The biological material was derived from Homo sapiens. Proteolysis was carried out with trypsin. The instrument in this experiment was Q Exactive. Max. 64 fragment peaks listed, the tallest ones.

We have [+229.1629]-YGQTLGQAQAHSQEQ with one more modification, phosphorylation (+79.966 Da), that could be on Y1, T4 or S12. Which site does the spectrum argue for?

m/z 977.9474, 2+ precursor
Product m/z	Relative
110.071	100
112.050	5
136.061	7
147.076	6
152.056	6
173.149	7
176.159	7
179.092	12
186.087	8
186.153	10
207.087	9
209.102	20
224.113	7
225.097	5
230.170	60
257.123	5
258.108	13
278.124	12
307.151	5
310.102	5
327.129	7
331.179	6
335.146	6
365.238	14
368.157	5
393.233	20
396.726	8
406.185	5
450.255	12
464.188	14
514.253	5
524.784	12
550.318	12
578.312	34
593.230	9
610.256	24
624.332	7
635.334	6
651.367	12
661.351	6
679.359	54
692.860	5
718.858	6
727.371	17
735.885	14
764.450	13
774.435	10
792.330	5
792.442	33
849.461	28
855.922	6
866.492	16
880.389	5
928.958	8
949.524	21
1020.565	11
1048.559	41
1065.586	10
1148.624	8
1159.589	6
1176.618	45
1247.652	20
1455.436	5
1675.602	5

The site is S12, that is, [+229.1629]-YGQTLGQAQAHS[+79.9663]QEQ. b4 at 679.359, b8 at 1048.559 and b9 at 1176.618 can be explained by S12 but not by T4. S12, not Y1, is consistent with b4 at 679.359, b8 at 1048.559 and b9 at 1176.618.

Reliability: confident, 99%
Fragment ions: {"110.071": "H immonium", "147.076": "y1", "186.087": "internal-GQ", "209.102": "internal-AH", "230.170": "cleaved tag", "257.123": "internal-GQA", "258.108": "y2-H2O", "365.238": "a1", "393.233": "b1", "450.255": "b2", "550.318": "a3", "578.312": "b3", "610.256": "y5-H3PO4", "651.367": "a4", "661.351": "b4-H2O", "679.359": "b4", "692.860": "b11++", "727.371": "b12-H3PO4++", "764.450": "a5", "774.435": "b5-H2O", "792.442": "b5", "849.461": "b6", "855.922": "b14-H3PO4++", "880.389": "y8-H3PO4", "928.958": "precursor-H3PO4++", "1020.565": "a8", "1048.559": "b8", "1148.624": "a9", "1159.589": "b9-NH3", "1176.618": "b9", "1247.652": "b10"}